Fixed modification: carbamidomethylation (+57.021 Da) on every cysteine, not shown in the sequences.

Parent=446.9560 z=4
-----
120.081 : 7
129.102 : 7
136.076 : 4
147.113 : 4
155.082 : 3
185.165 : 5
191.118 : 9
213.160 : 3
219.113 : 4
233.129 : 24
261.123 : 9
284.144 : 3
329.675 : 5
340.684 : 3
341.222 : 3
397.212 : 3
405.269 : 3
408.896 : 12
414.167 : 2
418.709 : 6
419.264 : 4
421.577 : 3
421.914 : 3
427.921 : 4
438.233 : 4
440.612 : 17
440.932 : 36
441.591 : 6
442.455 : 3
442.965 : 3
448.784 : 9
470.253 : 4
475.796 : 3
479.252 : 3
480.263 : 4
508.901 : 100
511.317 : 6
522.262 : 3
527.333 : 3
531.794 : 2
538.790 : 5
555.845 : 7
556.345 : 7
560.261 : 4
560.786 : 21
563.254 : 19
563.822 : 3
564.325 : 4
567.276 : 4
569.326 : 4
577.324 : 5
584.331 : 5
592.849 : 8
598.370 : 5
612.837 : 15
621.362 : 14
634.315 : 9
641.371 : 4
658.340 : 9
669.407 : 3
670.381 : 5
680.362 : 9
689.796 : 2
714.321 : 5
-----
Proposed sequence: PYPCSHCGKAFFWK - near certain, 98%
Modifications: only the fixed ones
Elemental formula: C84H113N21O19S2
Observed mass: 1783.795 Da
Assigned peaks:
  120.081 imm F
  129.102 y1-H2O
  136.076 imm Y
  147.113 y1
  233.129 a2
  261.123 b2
  442.455 precursor-H2O(4+)
  480.263 y3
  508.901 y12(3+)
  522.262 y8(2+)
  563.254 y13(3+)
  634.315 y10(2+)
  714.321 y11(2+)

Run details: Sample conditions: run type: standard. Peptides were fragmented with HCD. Material: synthetic peptides.